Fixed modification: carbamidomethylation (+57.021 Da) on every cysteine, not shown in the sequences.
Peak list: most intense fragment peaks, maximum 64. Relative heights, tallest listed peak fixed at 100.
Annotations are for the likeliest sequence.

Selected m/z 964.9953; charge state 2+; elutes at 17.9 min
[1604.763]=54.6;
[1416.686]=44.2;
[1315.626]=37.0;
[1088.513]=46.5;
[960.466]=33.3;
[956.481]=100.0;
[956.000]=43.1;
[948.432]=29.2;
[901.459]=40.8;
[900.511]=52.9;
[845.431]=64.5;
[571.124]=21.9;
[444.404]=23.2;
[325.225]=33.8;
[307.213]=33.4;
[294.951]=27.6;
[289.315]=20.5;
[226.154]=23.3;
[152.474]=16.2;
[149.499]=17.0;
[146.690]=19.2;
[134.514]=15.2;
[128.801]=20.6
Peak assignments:
m/z 226.154: b2
m/z 307.213: b3-H2O
m/z 325.225: b3
m/z 845.431: y8
m/z 956.000: p-H2O^2
m/z 956.481: p-NH3^2
m/z 960.466: y9
m/z 1088.513: y10
m/z 1315.626: y12
m/z 1416.686: y13
m/z 1604.763: y15
Candidates, best first:
1) KPVSTTNLQDSGVLGCPR (probable)
Elemental formula: C80H137N25O28S
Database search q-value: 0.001
Order not shown by the fragments: K1-P2, S4-T5, N7-L8, S11-R18

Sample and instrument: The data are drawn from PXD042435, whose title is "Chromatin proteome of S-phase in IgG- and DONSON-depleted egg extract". Sampled organism(s): Xenopus laevis. Experimental condition: material: egg extract replicating chromatin; fraction: band 04. enzyme=trypsin. The instrument in this experiment was Orbitrap Fusion Lumos.